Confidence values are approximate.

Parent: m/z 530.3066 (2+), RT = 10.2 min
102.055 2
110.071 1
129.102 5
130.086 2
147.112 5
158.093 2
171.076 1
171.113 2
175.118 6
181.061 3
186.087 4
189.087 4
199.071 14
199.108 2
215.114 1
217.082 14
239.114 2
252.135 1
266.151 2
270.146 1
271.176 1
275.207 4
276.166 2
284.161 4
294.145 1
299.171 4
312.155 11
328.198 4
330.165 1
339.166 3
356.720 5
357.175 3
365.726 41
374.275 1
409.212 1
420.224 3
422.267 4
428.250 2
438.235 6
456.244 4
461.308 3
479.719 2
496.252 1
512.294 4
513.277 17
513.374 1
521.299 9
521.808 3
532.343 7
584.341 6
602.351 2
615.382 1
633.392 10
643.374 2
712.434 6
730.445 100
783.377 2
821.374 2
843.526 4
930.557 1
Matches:
* ESIPTASVKK 99%
Modifications: none
Bond coverage: 9 of 9
Species: Akkermansia muciniphila
Observed mass: 1058.599 Da
Ions assigned:
y7+	730.45
y7++	365.73
b2-H2O+	199.07
b2+	217.08
b3-H2O+	312.16
y6+	633.39
parent-H2O++	521.30
y5+	532.34
y7-H2O+	712.43
internal-PTASVK	584.34
y1-H2O+	129.10
y1+	147.11
y7-H2O++	356.72
y8++	422.27
internal-PTASV	456.24
y8+	843.53
y2+	275.21
a2+	189.09
internal-PTAS	357.18
y4+	461.31
y1-NH3+	130.09
internal-PT	199.11
internal-PT-CO	171.11
a1+	102.06
y3+	374.28
y9+	930.56
y6-H2O+	615.38
b3+	330.17
internal-PTA	270.15
internal-PTA-H2O	252.14

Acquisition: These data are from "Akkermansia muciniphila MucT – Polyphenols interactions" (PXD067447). Derived from Akkermansia muciniphila ATCC BAA-835. Sample conditions: strain: MucT (ATCC BAA-835); material: cells; medium: basal medium; treatment: vehicle control; time: 21 h. Enzyme: trypsin. Instrument used: Orbitrap Exploris 480. Fragmentation used: HCD.